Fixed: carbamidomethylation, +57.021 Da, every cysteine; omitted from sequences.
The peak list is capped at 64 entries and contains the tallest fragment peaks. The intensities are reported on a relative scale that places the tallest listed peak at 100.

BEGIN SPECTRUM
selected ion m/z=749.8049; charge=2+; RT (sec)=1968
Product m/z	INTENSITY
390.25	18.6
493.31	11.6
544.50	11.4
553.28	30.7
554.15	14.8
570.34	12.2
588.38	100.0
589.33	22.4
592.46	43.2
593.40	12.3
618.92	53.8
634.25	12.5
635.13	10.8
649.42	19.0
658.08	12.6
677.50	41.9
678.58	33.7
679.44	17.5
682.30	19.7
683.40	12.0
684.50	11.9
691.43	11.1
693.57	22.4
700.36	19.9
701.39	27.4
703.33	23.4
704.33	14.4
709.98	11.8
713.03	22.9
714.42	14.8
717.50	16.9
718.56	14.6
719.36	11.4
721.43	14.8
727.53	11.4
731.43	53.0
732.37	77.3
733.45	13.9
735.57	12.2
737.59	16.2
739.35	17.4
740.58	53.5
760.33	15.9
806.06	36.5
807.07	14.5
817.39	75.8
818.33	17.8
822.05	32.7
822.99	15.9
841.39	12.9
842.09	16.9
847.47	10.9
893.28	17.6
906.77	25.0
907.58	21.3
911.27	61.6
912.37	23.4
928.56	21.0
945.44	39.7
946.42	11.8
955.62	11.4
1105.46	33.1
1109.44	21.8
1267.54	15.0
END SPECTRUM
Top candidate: DFMCQGGDPTGTGR (near certain)
Modified residues: only the fixed ones | Monoisotopic mass: 1497.5977 Da | Precursor mass error: -1.6 ppm | Explained intensity: 45% | Bond coverage: 9 of 13 | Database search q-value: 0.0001 | Organism: Chlamydomonas reinhardtii
Peaks accounted for: y4 (390.25), y6 (588.38), y7 (703.33), y8 (760.33), y9 (817.39), y10 (945.44), y11 (1105.46), y11^2 (553.28), y12^2 (618.92), b4 (554.15), b5 (682.30), b6 (739.35), b8 (911.27), b10 (1109.44), b12 (1267.54), y6-H2O (570.34), b8-H2O (893.28), parent-H2O^2 (740.58), y6 iso1 (589.33), y9 iso1 (818.33), b8 iso1 (912.37), y10 iso1 (946.42)

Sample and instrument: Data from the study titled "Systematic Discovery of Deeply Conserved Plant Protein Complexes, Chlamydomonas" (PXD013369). Derived from Chlamydomonas reinhardtii. Native lysis (liquid N2 grinding, freeze-thaw, NP40 buffer, sonication) or CelLytic PN nuclear extraction; SEC (BioSep-SEC-s4000) or mixed-bed ion exchange (PolyWAX-PolyWAX-PolyCAT); trypsin digestion (SP3 or in solution); C18 desalting; 75 min topspeed CID LC-MS/MS on Orbitrap Fusion or Fusion Lumos. The sample: run type: fraction series; material: whole cells; fraction: 50. enzyme=trypsin. Peptide fragmentation: CID. Expect fragment mass errors of up to 0.5 m/z.